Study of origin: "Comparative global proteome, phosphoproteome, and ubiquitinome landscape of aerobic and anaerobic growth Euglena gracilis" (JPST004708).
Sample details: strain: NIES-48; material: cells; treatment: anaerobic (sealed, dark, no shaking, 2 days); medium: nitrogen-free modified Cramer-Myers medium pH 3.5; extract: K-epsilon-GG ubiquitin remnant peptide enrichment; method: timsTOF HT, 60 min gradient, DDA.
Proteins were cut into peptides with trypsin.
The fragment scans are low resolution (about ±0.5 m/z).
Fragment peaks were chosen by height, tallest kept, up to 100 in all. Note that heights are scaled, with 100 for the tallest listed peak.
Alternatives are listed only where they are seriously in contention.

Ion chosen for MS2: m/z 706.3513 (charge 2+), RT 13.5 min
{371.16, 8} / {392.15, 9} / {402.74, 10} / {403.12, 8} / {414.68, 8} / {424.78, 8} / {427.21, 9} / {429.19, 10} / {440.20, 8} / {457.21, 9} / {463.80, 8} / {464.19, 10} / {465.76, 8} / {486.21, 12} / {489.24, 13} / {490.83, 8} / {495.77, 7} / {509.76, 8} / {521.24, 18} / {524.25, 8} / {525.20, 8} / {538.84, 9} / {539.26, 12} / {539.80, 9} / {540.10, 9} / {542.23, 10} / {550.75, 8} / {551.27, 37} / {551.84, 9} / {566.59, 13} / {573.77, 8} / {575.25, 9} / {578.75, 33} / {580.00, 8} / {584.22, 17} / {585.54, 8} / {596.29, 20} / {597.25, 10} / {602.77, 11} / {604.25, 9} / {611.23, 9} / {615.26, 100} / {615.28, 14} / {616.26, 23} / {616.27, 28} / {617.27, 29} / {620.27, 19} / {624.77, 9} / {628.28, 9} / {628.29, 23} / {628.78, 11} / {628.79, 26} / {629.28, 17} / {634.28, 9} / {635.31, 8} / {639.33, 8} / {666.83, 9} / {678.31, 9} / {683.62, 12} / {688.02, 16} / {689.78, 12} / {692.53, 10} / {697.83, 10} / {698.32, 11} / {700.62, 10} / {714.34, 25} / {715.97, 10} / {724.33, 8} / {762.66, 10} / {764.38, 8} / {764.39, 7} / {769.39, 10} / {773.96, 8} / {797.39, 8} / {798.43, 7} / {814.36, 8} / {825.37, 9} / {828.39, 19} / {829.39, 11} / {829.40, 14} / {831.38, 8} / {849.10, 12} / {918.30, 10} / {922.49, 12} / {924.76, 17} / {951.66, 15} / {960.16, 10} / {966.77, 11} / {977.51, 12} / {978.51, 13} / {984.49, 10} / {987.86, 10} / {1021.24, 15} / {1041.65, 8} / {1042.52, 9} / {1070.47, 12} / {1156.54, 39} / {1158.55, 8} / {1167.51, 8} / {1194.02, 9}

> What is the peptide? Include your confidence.
GVVDGGVNVPHSM(+15.99)K
Confidence: 99%

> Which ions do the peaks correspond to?
371.16 -> b4+ | 457.21 -> a6+ | 578.75 -> y11++ | 584.22 -> b7+ | 615.26 -> y5+ | 698.32 -> b8+ | 714.34 -> y6+ | 797.39 -> b9+ | 828.39 -> y7+ | 829.39 -> y7+ iso1 | 984.49 -> y9+ | 1156.54 -> y11+

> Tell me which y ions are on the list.
y5, y6, y7, y9 and y11.